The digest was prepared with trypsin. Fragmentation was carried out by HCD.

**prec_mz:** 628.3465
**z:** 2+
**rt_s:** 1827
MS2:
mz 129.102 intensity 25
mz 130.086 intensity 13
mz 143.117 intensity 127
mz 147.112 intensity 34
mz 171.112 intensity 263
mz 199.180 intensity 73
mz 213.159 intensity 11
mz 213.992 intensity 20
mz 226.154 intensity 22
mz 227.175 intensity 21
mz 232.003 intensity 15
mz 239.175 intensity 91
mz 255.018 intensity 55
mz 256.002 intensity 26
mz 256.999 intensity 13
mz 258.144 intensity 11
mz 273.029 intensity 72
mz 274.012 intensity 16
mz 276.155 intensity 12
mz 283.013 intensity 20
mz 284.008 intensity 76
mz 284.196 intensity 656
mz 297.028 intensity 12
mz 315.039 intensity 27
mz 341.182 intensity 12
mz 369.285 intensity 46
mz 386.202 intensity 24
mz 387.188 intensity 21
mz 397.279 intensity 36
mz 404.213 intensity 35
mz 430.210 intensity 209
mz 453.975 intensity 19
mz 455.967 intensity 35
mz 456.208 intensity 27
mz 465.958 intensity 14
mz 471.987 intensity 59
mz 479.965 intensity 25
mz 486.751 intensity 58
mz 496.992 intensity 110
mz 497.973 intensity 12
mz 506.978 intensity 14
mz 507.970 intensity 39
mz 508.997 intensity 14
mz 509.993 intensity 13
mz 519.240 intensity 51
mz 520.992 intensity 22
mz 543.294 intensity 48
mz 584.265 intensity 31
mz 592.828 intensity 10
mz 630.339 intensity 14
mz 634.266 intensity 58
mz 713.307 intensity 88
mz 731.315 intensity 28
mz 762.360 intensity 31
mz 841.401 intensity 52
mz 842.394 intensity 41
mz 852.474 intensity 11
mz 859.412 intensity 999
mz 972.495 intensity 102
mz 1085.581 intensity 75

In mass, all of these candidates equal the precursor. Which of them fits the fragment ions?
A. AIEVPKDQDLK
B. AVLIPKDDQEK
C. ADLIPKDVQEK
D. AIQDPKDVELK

Choice B (AVLIPKDDQEK).

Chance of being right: 99%
Marked peaks: 859.41 -> y7; 284.20 -> b3; 171.11 -> b2; 430.21 -> y7 2+; 143.12 -> a2; 972.50 -> y8; 713.31 -> int(PKDDQE); 1085.58 -> y9; 199.18 -> int(LI-CO); 486.75 -> y8 2+; 634.27 -> y5; 841.40 -> y7-H2O; 519.24 -> y4; 543.29 -> y9 2+; 369.29 -> a4; 842.39 -> y7-NH3; 397.28 -> b4; 404.21 -> y3; 147.11 -> y1; 762.36 -> y6; 584.27 -> int(PKDDQ); 456.21 -> int(PKDD); 129.10 -> y1-H2O; 386.20 -> y3-H2O; 226.15 -> int(PK); 227.18 -> int(LI); 387.19 -> y3-NH3; 130.09 -> y1-NH3; 341.18 -> int(PKD); 276.16 -> y2; 213.16 -> int(VL); 258.14 -> y2-H2O; 852.47 -> b8; 592.83 -> y10 2+